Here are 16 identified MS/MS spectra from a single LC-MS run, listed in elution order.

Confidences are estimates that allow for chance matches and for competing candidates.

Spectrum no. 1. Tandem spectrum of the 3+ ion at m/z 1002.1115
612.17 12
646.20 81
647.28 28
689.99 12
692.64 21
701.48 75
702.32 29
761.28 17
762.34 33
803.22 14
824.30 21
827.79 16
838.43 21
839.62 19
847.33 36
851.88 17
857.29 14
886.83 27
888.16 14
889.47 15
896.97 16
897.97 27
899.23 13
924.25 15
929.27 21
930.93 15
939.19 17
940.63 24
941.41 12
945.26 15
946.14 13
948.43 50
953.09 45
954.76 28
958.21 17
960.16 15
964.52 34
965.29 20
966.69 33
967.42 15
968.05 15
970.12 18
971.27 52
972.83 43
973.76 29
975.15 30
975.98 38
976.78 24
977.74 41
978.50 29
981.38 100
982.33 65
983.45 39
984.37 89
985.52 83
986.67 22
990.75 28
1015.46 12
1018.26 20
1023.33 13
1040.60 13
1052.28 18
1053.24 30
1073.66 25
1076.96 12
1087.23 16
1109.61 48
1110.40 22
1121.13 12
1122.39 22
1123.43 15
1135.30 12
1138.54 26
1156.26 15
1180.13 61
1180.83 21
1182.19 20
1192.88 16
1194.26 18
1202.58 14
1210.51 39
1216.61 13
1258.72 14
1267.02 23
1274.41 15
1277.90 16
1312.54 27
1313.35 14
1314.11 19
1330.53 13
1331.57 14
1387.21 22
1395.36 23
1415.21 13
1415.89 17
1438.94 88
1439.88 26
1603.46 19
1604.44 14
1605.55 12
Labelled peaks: 646.20 y6; 761.28 y7 +D; 924.25 y8 +Y; 981.38 y9 +G; 1052.28 y10 +A; 1109.61 y11 +G; 1210.51 y12 +T; 1073.66 y20++; 1395.36 y25++; 1438.94 y26++ +S; 1015.46 b8; 701.48 b12++; 847.33 b14++ +YE; 897.97 b15++ +T; 948.43 b16++ +T; 1122.39 b20++; 1180.13 b21++ +D; 1415.89 b26++; 647.28 y6 M+1; 982.33 y9 M+1
Shortlist: {"KSQEEQERPSSDYETTGAGYDSAQGQR": "confident"}
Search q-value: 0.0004

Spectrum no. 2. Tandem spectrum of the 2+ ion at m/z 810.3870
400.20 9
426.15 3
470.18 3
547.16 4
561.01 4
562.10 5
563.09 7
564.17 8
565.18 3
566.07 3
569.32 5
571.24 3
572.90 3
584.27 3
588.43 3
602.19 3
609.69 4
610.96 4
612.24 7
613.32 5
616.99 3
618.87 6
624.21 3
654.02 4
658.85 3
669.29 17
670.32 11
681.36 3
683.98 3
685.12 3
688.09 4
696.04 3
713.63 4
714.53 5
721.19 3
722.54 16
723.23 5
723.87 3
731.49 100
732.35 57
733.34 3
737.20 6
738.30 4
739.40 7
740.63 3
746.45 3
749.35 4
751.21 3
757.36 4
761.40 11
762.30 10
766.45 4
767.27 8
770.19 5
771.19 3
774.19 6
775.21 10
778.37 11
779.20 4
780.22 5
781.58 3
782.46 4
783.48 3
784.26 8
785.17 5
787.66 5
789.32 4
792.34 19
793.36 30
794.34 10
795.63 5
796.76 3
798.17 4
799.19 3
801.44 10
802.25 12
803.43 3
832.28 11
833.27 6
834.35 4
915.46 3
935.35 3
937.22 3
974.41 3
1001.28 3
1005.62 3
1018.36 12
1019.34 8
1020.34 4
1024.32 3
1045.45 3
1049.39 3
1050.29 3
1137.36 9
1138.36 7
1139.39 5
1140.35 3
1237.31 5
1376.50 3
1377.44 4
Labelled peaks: 400.20 y3 +RPK; 612.24 y5 +PD; 669.29 y6 +G; 832.28 y7 +Y; 1018.36 y8 +W; 731.49 y12++; 602.19 b6; 1376.50 b12; 770.19 b7-H2O; 801.44 precursor-H2O++; 802.25 precursor-NH3++; 833.27 y7 M+1; 1019.34 y8 M+1
Shortlist: {"SAPQSMWYGPDRPK": "confident"}
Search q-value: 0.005

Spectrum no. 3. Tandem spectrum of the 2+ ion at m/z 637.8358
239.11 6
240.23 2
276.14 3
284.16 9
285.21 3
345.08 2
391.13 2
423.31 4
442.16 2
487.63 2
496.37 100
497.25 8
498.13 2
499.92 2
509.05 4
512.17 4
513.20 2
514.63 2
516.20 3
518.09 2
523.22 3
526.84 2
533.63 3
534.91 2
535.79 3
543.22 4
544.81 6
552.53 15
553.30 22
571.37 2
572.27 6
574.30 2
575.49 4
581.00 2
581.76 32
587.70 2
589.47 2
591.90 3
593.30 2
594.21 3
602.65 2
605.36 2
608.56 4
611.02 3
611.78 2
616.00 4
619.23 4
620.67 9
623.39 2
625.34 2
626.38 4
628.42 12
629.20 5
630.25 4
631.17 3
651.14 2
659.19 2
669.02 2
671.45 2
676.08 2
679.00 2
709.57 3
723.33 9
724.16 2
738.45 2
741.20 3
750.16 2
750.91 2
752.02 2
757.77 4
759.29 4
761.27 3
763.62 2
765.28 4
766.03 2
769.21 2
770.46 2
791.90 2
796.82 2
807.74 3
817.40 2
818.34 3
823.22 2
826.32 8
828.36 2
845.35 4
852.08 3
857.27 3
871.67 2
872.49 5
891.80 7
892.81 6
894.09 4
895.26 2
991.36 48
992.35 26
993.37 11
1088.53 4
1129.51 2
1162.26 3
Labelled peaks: 276.14 y2 +EK; 765.28 y6; 991.36 y8 +PE; 496.37 y8++; 552.53 y9++ +L; 581.76 y10++ +G; 284.16 b3 +IGL; 723.33 b7; 628.42 precursor-H2O++; 724.16 b7 M+1; 992.35 y8 M+1
Shortlist: {"IGLPENVEFEK": "confident"}
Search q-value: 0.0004

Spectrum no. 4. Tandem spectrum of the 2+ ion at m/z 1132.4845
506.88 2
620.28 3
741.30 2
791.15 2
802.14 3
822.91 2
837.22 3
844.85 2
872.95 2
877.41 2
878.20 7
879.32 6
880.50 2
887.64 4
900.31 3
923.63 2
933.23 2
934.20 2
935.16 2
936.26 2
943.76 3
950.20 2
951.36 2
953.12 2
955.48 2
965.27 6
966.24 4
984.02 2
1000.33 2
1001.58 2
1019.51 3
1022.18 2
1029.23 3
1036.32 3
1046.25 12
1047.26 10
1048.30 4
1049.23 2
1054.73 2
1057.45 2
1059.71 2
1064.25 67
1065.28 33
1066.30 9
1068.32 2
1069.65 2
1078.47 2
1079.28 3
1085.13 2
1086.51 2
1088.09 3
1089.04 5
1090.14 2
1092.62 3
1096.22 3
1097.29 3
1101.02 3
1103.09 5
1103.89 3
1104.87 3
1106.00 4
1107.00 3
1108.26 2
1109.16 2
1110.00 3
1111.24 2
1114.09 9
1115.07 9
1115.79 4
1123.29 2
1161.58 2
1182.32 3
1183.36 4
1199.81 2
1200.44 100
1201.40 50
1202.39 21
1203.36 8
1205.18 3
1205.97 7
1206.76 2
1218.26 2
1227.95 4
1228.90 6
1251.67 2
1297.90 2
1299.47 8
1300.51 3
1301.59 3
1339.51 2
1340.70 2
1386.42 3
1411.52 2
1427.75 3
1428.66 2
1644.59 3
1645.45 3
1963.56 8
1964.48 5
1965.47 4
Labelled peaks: 878.20 y8; 1200.44 y12; 1299.47 y13 +V; 1644.59 y16 +GC[+57.0215]Q; 822.91 y16++; 943.76 y18++ +IE; 620.28 b5; 837.22 b7 +GC[+57.0215]; 965.27 b8 +Q; 1064.25 b9 +V; 1218.26 b11 +PG; 1386.42 b13 +PA; 1963.56 b18; 1029.23 y10-NH3; 1182.32 y12-H2O; 1183.36 y12-NH3; 1036.32 a9; 1046.25 y10 or b9-H2O; 966.24 b8 M+1; 1065.28 b9 M+1; 1201.40 y12 M+1; 1300.51 y13 M+1; 1645.45 y16 M+1; 1964.48 b18 M+1
Shortlist: {"DFDIEGC[+57.0215]QVPGPASC[+57.0215]NSEPGK": "confident"}
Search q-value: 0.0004

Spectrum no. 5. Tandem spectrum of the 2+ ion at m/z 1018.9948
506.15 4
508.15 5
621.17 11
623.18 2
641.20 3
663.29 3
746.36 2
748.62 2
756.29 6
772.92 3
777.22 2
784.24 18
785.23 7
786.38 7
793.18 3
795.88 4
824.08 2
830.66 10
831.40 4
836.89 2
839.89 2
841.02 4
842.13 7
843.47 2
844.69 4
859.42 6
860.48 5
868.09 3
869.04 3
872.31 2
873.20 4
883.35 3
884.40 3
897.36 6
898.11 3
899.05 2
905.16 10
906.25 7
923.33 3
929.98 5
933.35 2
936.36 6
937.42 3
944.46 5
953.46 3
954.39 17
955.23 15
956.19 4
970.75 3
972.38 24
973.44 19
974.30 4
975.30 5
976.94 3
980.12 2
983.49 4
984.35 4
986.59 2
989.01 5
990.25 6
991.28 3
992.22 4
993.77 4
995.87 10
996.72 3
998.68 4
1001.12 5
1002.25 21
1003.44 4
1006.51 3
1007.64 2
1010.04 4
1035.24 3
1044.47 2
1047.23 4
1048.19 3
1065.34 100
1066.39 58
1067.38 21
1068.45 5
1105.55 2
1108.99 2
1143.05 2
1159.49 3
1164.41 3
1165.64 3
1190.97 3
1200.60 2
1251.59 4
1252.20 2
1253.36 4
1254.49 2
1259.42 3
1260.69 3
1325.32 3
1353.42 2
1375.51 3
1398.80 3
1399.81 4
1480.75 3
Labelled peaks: 506.15 y4; 621.17 y5 +D; 784.24 y6 +Y; 897.36 y7 +L; 1065.34 y9 +PA; 1164.41 y10 +V; 1251.59 y11 +S; 786.38 b7; 972.38 b9 +SV; 954.39 b9-H2O; 785.23 y6 M+1; 973.44 b9 M+1; 1066.39 y9 M+1
Shortlist: {"ILISEDDSVPALYDC[+57.0215]QAK": "probable"}
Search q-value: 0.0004

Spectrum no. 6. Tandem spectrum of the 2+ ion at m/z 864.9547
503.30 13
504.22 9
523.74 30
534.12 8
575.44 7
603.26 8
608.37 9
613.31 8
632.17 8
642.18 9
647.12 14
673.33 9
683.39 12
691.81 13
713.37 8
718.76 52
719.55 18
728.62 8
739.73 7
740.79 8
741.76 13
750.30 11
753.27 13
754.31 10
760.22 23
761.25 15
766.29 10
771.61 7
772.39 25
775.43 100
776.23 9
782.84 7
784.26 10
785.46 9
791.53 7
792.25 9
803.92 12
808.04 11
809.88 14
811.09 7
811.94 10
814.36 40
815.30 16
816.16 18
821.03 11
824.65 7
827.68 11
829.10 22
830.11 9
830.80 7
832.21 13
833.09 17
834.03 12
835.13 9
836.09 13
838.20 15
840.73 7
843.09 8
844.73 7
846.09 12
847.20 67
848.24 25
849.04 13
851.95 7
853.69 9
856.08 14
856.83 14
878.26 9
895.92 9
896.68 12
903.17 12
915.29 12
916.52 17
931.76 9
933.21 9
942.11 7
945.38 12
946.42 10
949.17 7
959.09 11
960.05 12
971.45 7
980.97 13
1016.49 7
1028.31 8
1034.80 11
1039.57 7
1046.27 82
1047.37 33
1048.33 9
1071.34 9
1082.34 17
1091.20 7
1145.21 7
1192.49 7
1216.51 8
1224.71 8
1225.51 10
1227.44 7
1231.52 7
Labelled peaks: 503.30 y5; 814.36 y8 +PLT; 945.38 y9 +M; 1082.34 y10 +H; 534.12 b5; 647.12 b6 +L; 784.26 b7 +H; 915.29 b8 +M; 766.29 b7-H2O; 856.08 precursor-H2O++; 815.30 y8 M+1
Shortlist: {"ADFISLHMPLTPATSK": "probable"}
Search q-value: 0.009

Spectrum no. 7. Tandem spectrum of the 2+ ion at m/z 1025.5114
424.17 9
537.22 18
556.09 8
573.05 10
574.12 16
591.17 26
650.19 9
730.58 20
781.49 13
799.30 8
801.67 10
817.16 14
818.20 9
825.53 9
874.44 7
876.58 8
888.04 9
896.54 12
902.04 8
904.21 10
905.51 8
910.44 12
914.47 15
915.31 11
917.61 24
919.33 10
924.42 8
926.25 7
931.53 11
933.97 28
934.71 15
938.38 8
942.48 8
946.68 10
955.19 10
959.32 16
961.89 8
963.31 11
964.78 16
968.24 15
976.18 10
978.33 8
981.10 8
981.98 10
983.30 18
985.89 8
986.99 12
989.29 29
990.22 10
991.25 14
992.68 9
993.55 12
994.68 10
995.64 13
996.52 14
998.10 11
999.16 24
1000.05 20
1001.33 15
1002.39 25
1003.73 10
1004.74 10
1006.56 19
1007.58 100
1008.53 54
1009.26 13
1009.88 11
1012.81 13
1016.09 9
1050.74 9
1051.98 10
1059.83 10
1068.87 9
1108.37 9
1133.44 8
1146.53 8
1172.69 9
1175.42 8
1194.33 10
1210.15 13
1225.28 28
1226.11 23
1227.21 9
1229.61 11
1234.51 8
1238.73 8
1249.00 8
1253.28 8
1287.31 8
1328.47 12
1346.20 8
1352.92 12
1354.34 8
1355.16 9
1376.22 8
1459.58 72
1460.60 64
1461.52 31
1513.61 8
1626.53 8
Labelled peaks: 424.17 y3 +YNK; 537.22 y4 +L; 650.19 y5 +L; 876.58 y7 +IL; 1133.44 y9 +QE; 1234.51 y10 +T; 1459.58 y13 +PGA; 730.58 y13++; 591.17 b5; 1287.31 b12; 1513.61 b14 +LL; 573.05 b5-H2O; 574.12 b5-NH3; 799.30 b8-NH3; 1460.60 y13 M+1
Shortlist: {"TDNMEPGATQEILLLYNK": "probable"}
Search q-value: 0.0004

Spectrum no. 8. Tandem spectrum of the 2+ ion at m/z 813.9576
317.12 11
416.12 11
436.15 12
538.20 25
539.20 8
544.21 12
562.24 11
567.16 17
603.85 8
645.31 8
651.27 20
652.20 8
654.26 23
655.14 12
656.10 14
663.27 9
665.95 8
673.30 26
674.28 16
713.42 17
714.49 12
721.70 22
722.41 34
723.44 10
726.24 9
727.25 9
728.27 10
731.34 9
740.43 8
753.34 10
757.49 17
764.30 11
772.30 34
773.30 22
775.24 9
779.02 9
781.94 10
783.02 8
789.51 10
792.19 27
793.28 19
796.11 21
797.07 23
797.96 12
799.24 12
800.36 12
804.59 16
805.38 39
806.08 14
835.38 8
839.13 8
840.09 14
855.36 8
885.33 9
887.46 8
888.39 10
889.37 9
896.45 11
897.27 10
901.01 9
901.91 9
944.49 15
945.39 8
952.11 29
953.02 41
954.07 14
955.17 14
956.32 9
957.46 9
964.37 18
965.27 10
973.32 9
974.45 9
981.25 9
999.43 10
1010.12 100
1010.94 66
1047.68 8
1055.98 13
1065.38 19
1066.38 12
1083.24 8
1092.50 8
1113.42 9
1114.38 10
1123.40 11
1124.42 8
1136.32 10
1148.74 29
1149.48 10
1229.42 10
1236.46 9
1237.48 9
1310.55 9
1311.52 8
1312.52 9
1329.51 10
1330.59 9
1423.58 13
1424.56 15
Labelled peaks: 317.12 y3 +LGK; 416.12 y4 +V; 544.21 y5 +Q; 673.30 y6 +E; 772.30 y7 +V; 999.43 y9 +NI; 1329.51 y12 +TDN; 855.36 b8; 1310.55 b12; 805.38 precursor-H2O++; 773.30 y7 M+1; 1311.52 b12 M+1; 1330.59 y12 M+1
Shortlist: {"IALTDNNIVEQVLGK": "confident"}
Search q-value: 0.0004

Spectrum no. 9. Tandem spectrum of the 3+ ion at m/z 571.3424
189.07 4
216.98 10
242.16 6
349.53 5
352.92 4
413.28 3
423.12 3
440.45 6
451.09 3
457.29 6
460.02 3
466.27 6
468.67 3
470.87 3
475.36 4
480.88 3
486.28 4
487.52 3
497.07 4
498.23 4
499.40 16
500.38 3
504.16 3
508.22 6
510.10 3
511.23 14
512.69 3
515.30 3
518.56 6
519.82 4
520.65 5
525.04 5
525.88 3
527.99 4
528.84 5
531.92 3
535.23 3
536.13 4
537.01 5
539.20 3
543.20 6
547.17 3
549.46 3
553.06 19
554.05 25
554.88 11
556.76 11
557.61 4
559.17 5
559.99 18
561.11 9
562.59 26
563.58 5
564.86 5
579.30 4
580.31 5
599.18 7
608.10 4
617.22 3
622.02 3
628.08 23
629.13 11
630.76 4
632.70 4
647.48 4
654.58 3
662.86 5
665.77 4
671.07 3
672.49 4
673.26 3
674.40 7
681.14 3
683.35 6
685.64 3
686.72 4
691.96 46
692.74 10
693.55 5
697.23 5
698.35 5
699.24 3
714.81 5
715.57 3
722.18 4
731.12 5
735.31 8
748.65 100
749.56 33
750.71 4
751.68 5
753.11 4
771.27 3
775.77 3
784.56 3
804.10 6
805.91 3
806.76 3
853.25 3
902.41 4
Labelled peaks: 628.08 y11++; 691.96 y12++ +Q; 748.65 y13++ +L; 216.98 b2 +SE; 902.41 b8; 556.76 b10++ +LP; 735.31 b13++ +SLR; 499.40 b9-H2O++ or y13+++
Shortlist: {"SELQFLALLPSLRPK": "probable"}
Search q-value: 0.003

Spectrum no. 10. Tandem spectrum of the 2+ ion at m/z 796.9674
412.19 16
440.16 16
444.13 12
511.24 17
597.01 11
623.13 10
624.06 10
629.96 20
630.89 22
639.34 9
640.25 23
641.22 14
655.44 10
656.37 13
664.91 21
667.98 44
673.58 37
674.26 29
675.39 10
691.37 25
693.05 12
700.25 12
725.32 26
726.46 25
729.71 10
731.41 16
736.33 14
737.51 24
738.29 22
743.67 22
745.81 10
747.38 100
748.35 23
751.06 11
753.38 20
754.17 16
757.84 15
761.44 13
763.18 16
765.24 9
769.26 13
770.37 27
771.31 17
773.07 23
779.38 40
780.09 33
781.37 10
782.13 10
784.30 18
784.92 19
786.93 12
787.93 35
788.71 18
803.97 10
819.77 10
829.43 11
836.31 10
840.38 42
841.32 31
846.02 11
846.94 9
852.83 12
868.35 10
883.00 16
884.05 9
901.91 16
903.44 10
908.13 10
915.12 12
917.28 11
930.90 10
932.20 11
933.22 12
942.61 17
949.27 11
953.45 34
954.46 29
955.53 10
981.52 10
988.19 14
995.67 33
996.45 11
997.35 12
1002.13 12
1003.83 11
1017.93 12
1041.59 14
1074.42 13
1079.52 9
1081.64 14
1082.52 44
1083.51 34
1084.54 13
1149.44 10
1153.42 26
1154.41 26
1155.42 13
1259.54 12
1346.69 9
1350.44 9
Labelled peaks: 444.13 y4; 725.32 y7 +PLA; 840.38 y8 +D; 953.45 y9 +I; 1082.52 y10 +E; 440.16 b4; 511.24 b5 +A; 640.25 b6 +E; 753.38 b7 +I; 868.35 b8 +D; 736.33 b7-NH3; 412.19 a4; 787.93 precursor-H2O++; 1083.51 y10 M+1
Shortlist: {"LVNLAEIDPLASLPK": "confident"}
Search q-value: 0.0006

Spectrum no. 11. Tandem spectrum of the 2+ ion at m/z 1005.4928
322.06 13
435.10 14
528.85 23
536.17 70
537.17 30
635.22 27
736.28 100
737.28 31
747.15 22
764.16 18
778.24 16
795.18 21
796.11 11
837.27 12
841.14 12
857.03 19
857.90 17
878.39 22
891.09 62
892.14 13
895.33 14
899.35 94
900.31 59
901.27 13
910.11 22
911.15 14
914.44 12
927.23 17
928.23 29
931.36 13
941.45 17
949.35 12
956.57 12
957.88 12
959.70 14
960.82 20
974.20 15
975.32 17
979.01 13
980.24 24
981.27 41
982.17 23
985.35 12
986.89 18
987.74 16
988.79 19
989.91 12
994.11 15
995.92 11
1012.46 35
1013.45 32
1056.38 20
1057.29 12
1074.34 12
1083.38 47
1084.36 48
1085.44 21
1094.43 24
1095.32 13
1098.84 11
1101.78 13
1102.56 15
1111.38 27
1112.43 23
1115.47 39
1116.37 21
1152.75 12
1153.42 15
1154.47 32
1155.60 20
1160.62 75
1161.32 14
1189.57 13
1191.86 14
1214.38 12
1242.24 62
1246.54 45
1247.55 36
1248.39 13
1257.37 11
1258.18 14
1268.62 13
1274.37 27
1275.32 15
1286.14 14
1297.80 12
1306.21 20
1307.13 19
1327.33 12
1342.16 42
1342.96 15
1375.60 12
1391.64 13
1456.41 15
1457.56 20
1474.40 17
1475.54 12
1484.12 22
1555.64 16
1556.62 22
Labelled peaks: 322.06 y2 +FR; 435.10 y3 +L; 536.17 y4 +T; 736.28 y6 +TV; 899.35 y7 +Y; 1012.46 y8 +L; 1083.38 y9 +A; 1246.54 y10 +Y; 1375.60 y11 +E; 764.16 b6; 927.23 b7 +Y; 1111.38 b9 +AL; 1274.37 b10 +Y; 747.15 b6-NH3; 980.24 b8-H2O; 981.27 b8-NH3; 1257.37 b10-NH3; 1457.56 b12-NH3; 635.22 y5 or b5; 537.17 y4 M+1; 737.28 y6 M+1; 900.31 y7 M+1; 982.17 b8-NH3 M+1; 1112.43 b9 M+1; 1247.55 y10 M+1; 1275.32 b10 M+1
Shortlist: {"LYEDNEYALYTVTLFR": "confident"}
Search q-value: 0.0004

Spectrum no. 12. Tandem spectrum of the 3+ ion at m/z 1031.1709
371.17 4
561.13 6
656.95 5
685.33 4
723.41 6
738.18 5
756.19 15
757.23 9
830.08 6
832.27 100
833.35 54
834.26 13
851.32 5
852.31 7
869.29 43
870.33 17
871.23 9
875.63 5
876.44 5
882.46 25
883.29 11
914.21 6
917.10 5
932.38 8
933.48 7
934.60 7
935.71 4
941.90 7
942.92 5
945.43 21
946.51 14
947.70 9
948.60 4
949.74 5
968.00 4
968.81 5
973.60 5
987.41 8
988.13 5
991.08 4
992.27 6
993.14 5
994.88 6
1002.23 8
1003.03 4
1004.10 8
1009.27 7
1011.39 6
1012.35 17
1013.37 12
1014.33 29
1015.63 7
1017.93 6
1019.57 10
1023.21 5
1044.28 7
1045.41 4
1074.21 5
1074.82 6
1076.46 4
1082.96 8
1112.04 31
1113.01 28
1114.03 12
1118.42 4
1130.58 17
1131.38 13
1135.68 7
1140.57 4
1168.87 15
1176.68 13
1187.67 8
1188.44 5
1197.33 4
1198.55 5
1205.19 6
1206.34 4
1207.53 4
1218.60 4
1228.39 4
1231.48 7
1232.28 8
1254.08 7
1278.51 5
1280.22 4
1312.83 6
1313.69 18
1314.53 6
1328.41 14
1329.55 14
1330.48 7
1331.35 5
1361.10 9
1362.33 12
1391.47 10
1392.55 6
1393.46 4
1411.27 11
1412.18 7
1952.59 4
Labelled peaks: 371.17 y3 +VPR; 832.27 y7; 945.43 y8 +L; 882.46 y15++; 1112.04 y19++; 1168.87 y20++ +I; 756.19 b7; 869.29 b8 +I; 1197.33 b11 +C[+57.0215]PA; 1328.41 b12 +M; 1130.58 b20++; 738.18 b7-H2O; 851.32 b8-H2O; 1011.39 b9-H2O; 1012.35 b9-NH3; 1361.10 b24++ or y24++; 757.23 b7 M+1; 833.35 y7 M+1; 870.33 b8 M+1; 946.51 y8 M+1; 1013.37 b9-NH3 M+1; 1329.55 b12 M+1
Shortlist: {"LEEGDLVIC[+57.0215]PAMPVAEYC[+57.0215]VLPSNYVPR": "probable"}
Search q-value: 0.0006

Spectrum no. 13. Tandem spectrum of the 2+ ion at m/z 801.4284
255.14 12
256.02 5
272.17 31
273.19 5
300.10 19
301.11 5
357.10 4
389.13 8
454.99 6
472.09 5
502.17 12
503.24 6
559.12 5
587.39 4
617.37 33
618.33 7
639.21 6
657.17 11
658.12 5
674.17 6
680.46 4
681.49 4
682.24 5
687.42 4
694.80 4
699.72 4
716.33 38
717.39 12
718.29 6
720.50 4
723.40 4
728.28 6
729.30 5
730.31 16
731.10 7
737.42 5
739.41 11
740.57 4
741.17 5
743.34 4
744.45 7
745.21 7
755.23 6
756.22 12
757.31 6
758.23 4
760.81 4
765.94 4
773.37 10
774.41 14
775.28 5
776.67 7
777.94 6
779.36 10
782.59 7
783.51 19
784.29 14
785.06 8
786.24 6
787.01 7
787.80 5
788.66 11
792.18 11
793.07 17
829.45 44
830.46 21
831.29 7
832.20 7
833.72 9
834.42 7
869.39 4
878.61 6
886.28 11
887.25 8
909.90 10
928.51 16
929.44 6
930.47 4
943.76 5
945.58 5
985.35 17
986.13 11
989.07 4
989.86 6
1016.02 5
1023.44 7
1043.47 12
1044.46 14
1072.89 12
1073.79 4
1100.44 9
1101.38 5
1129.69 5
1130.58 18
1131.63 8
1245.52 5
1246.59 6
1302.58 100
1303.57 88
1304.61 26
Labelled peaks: 389.13 y3 +LEK; 502.17 y4 +L; 617.37 y5 +D; 716.33 y6 +V; 829.45 y7 +I; 928.51 y8 +V; 1043.47 y9 +D; 1130.58 y10 +S; 1245.52 y11 +D; 1302.58 y12 +G; 300.10 b2 +WI; 357.10 b3 +G; 472.09 b4 +D; 559.12 b5 +S; 674.17 b6 +D; 773.37 b7 +V; 886.28 b8 +I; 985.35 b9 +V; 1100.44 b10 +D; 657.17 b6-NH3; 755.23 b7-H2O; 272.17 a2; 792.18 precursor-H2O++; 618.33 y5 M+1; 658.12 b6-NH3 M+1; 717.39 y6 M+1; 830.46 y7 M+1; 929.44 y8 M+1; 1101.38 b10 M+1; 1131.63 y10 M+1; 1303.57 y12 M+1
Shortlist: {"WIGDSDVIVDLLEK": "confident"}
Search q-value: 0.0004

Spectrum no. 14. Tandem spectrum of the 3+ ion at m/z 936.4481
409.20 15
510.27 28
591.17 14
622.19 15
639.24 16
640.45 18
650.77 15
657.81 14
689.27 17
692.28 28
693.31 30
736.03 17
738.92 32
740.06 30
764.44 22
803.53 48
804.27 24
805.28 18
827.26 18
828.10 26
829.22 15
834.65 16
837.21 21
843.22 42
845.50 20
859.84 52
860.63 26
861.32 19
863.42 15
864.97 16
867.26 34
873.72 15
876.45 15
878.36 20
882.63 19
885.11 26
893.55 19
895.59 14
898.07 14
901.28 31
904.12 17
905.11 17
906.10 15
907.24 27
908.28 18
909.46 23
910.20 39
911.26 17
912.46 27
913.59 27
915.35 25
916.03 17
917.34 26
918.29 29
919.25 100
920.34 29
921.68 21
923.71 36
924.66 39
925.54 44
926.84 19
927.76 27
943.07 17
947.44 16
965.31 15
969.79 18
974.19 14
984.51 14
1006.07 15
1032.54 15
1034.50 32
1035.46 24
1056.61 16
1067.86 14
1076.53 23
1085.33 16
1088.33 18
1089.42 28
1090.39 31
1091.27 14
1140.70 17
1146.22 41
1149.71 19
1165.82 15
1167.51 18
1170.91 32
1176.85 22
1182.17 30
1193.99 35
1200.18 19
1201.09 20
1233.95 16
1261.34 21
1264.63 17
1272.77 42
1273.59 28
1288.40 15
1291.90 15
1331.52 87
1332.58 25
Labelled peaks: 409.20 y3 +YVK; 510.27 y4 +T; 639.24 y5 +E; 827.26 y7 +ST; 1089.42 y9 +FD; 1331.52 y11 +EI; 591.17 b6; 947.44 b10; 689.27 b14++; 738.92 b15++ +V; 803.53 b16++ +E; 859.84 b17++ +I; 1034.50 b20++ +FDS; 1149.71 b22++ +TE; 1200.18 b23++ +T; 1272.77 b24-H2O++; 1332.58 y11 M+1
Shortlist: {"IGVSSFSGPDGPFEVEIFDSTETYVK": "probable"}
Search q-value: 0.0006

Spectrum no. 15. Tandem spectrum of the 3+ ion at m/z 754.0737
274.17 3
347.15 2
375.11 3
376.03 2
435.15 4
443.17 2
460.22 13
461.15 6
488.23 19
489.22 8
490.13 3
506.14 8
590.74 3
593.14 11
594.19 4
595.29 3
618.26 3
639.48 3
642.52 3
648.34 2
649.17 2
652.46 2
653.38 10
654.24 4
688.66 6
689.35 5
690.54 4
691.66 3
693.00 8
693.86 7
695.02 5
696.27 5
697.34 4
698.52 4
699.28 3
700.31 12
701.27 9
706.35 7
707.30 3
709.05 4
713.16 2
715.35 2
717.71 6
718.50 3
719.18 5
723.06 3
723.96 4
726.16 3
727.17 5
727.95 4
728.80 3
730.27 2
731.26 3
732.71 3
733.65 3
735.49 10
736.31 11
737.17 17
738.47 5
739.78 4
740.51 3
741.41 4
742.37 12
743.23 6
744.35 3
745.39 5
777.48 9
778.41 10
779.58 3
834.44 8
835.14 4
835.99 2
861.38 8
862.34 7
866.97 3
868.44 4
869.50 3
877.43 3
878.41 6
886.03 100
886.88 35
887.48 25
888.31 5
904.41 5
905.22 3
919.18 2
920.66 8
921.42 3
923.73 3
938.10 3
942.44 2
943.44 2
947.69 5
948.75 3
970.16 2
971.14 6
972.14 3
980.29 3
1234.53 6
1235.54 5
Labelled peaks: 435.15 y3 +LM[+15.9949]R; 506.14 y4 +A; 593.14 y5 +S; 706.35 y6 +I; 777.48 y7 +A; 700.31 y13++; 375.11 b4; 488.23 b5 +L; 861.38 b8 +PYL; 742.37 b14++; 778.41 b15++ +A; 834.44 b16++ +I; 460.22 a5; 594.19 y5 M+1; 707.30 y6 M+1
Shortlist: {"LGFGLPYLPPAEEVAISALM[+15.9949]R": "probable"}
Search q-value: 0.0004

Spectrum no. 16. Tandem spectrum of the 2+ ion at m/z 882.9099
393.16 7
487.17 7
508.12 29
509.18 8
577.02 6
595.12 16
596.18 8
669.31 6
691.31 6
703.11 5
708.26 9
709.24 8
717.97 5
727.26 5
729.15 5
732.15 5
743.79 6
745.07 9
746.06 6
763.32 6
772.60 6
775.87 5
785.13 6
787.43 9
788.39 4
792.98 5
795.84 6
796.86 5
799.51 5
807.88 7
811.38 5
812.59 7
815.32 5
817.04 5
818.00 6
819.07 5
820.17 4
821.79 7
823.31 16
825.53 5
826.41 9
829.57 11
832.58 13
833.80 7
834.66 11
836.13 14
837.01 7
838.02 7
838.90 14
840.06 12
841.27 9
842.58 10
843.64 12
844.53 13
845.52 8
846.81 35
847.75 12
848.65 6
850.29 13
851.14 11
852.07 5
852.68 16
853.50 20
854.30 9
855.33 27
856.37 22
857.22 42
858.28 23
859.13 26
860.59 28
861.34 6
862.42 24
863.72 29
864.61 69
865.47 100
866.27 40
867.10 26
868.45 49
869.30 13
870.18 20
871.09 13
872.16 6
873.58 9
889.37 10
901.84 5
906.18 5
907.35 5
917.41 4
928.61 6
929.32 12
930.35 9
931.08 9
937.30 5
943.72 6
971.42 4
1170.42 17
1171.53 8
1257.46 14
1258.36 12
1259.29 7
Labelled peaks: 393.16 y3 +SMR; 508.12 y4 +D; 595.12 y5 +S; 708.26 y6 +L; 836.13 y7 +Q; 907.35 y8 +A; 487.17 b4; 745.07 b6 +EE; 929.32 b8 +LA; 1170.42 b10 +QL; 1257.46 b11 +S; 727.26 b6-H2O; 509.18 y4 M+1; 596.18 y5 M+1; 746.06 b6 M+1; 837.01 y7 M+1; 930.35 b8 M+1; 1171.53 b10 M+1; 1258.36 b11 M+1
Shortlist: {"[+42.0106]-MEAIEELAQLSDSMR": "probable"}
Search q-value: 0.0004

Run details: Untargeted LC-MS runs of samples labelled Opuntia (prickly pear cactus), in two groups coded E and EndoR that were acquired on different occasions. Protein cleavage by trypsin. Fragmented using CID. Fragments were measured at unit resolution, so match them within 0.5 m/z.